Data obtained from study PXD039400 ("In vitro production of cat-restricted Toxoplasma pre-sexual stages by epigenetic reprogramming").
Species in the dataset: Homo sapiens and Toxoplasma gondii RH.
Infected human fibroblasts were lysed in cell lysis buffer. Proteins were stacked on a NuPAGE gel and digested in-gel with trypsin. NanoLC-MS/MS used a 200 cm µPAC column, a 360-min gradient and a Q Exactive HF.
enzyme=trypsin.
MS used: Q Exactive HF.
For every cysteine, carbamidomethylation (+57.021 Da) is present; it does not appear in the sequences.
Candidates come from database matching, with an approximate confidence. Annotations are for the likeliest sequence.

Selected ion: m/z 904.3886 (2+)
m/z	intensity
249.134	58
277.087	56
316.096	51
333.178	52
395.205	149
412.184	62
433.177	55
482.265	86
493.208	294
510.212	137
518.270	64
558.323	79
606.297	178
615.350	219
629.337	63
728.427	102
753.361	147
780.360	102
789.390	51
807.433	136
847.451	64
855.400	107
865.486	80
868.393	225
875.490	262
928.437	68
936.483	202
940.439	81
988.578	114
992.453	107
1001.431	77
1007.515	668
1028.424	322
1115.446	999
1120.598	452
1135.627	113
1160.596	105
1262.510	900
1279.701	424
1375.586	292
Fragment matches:
* 333.178 = y3 +ADK
* 493.208 = y4 +C
* 606.297 = y5 +L
* 753.361 = y6 +F
* 868.393 = y7 +D
* 1028.424 = y8 +C
* 1115.446 = y9 +S
* 1262.510 = y10 +F
* 1375.586 = y11 +L
* 433.177 = b4
* 780.360 = b7 +LFS
* 482.265 = b5-CH4SO
* 277.087 = EM(ox) internal
Peptide candidates:
- GVEM(ox)LFSCDFLCADK (99%)
Mods: oxidation on M4; Chemical formula: C77H118N18O26S3; Theoretical neutral mass: 1806.7627 Da; Backbone bonds with an ion: 9 of 14; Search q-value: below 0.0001; Protein match: Phosphoglycerate kinase (BN1205_009660, B9QI15); Position in protein: 278-292; Taxon: Toxoplasma gondii; Observed mass: 1806.763 Da; Stretches of unproven order: G1-M4, A13-K15